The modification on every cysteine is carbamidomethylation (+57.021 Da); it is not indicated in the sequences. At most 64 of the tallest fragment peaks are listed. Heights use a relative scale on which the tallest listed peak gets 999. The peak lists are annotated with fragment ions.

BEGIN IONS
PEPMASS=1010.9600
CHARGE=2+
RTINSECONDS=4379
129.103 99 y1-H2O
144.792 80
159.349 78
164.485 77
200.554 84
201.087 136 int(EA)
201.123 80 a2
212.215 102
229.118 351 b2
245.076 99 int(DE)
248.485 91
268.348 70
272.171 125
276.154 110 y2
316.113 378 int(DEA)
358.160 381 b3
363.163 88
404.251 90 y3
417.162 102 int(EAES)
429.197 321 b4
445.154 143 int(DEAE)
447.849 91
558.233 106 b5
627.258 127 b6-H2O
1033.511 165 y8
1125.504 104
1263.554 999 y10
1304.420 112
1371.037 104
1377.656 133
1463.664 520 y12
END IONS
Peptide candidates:
1) IDEAESLN(+0.98)DEELEEKEK 0.99
Calculated mass: 2019.9008 Da; Error: +2.3 ppm; Order not fixed by the main ion series: I1-D2, S6-L7, N8-D9, E10-E14, E16-K17

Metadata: The sample was prepared from Homo sapiens. Recorded for this sample: strain: MCF7; material: cell line. Enzymatic digestion was performed using trypsin. Spectra were acquired by HCD fragmentation.